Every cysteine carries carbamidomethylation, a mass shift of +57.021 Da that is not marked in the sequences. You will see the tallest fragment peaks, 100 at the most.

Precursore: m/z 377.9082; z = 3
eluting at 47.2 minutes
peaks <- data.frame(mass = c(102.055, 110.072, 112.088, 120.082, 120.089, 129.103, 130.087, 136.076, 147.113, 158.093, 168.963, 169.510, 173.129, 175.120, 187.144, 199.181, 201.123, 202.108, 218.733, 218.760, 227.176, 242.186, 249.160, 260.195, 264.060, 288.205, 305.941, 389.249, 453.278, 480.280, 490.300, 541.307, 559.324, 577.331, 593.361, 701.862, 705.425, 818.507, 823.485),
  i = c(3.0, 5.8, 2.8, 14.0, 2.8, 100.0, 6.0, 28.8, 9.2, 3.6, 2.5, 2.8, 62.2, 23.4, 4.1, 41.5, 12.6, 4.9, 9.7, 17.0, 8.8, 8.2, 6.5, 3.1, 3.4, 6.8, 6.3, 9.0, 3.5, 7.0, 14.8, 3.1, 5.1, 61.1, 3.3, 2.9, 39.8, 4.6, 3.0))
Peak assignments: 175.120 -> y1 | 288.205 -> y2 | 389.249 -> y3 | 490.300 -> y4 | 577.331 -> y5 | 705.425 -> y6 | 818.507 -> y7 | 453.278 -> y8^2 | 227.176 -> b2 | 158.093 -> y1-17 | 559.324 -> y5-18 | 199.181 -> a2 | 112.088 -> Imm-R-17
Candidates, best first:
- ILSIKSTTLR - 99%
Share of listed intensity explained: 40% | Bond coverage: 8 of 9 | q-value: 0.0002 | Protein: Sarcoplasmic/endoplasmic reticulum calcium ATPase 1 (Atp2a1, Q8R429) | Residues: 165-174 | Protein's organism: Mus musculus | Observed mass: 1130.703 Da

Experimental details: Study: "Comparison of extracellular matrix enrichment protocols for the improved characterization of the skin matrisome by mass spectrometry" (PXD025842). Derived from Mus musculus. Experimental condition: material: back skin; extract: enzymatic decellularization (phospholipase A2). The sample was digested using trypsin. Run on Q Exactive HF.